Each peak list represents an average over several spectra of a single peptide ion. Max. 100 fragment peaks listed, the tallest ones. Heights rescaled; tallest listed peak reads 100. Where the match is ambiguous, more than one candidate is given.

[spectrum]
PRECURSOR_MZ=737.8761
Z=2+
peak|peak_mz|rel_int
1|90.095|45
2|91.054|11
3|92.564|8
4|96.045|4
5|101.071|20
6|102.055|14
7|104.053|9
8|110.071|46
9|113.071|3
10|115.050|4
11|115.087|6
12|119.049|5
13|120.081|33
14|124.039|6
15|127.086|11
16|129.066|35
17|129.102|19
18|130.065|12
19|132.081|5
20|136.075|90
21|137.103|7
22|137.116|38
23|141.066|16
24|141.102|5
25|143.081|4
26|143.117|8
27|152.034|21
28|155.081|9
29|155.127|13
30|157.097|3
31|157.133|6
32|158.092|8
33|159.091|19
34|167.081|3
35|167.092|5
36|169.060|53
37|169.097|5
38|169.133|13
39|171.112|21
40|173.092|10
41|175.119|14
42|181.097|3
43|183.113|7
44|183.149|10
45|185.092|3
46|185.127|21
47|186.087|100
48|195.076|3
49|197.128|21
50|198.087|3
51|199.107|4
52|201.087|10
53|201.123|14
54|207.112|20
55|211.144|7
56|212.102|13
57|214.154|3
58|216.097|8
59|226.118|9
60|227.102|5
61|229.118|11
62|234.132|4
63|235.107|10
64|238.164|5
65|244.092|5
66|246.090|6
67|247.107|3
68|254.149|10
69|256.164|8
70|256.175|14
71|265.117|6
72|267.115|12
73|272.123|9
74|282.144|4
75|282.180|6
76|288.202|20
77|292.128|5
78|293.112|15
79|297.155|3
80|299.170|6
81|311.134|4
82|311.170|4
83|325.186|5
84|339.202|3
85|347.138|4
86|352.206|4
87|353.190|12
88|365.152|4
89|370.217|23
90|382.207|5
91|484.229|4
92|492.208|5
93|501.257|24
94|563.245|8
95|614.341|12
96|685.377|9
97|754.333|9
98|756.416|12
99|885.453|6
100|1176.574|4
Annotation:
155.127,y(1)+
256.175,y(2)+
370.217,y(3)+
501.257,y(4)+
614.341,y(5)+
685.377,y(6)+
756.416,y(7)+
885.453,y(8)+
1176.574,y(11)+
186.087,b(2)+
299.170,b(3)+
137.116,y(1)-H2O+
238.164,y(2)-H2O+
352.206,y(3)-H2O+
353.190,y(3)-NH3+
484.229,y(4)-NH3+
169.060,b(2)-NH3+
282.144,b(3)-NH3+
158.092,a(2)+
256.164,int(AAL)
272.123,int(EAA)
292.128,int(GAY)
347.138,int(MNT)
101.071,imm(Q)
102.055,imm(E)
104.053,imm(M)
136.075,imm(Y)
What it could be:
1. GQIGAYEAALMNTK[+8.0142] (secure)
Molecular formula: C57[13C]6H103N15[15N]2O21S; Calculated mass: 1473.7377 Da; Bonds covered: 10 of 13; Stretches of unproven order: G1-Q2, G4-Y6

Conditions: The origin of the sample is Escherichia coli. The experiment used HCD for fragmentation.